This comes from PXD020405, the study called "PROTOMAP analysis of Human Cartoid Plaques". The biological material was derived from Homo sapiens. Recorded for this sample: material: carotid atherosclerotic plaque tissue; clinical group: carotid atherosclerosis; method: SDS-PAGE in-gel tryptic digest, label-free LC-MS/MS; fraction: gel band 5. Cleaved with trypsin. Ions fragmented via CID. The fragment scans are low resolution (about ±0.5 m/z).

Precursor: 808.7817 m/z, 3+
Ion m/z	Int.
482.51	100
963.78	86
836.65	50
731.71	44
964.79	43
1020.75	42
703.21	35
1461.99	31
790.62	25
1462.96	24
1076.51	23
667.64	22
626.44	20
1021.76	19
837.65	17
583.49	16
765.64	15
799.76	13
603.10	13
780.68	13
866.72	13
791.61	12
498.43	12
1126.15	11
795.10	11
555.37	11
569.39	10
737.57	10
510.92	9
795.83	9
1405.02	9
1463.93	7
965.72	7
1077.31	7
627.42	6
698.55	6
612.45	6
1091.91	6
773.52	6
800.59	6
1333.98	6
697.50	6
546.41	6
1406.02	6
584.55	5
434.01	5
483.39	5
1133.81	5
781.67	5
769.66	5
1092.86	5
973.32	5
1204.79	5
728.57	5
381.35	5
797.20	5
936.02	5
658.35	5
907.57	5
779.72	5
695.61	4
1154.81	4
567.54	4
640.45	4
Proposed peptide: VPETQPLAPSLAEAGPPADPLVVR - 0.90
PTMs: none | Elemental formula: C109H178N28O34 | Calculated monoisotopic mass: 2423.3060 Da | Explained intensity: 71% | Bonds covered: 12 of 23 | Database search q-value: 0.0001 | From protein: A disintegrin and metalloproteinase with thrombospondin motifs 7 (ADAMTS7, Q9UKP4) | Species: Homo sapiens | Residues whose order the peaks leave open: V1-Q5, P6-L7, P9-L11, A14-G15, P20-V22, V23-R24
Explained peaks: 482.51 is y9 2+ | 963.78 is y9 | 836.65 is b8 | 731.71 is b15 2+ | 964.79 is y9 13C | 1020.75 is y10 or b10 | 703.21 is y14 2+ or b14 2+ | 1461.99 is b15 | 1462.96 is b15 13C | 1076.51 is b22 2+ | 667.64 is b13 2+ | 837.65 is b8 13C | 583.49 is y5 | 765.64 is b7 | 603.10 is b12 2+ | 866.72 is y8 | 795.10 is y16 2+ | 555.37 is b5 | 737.57 is a7 or y15-H2O 2+ | 510.92 is y10 2+ or b10 2+ | 1405.02 is y14 or b14 | 698.55 is y6 | 1091.91 is y11 | 1333.98 is b13 | 546.41 is y11 2+ | 584.55 is y5 13C | 434.01 is y8 2+ | 1133.81 is b11 | 769.66 is y7 | 1204.79 is b12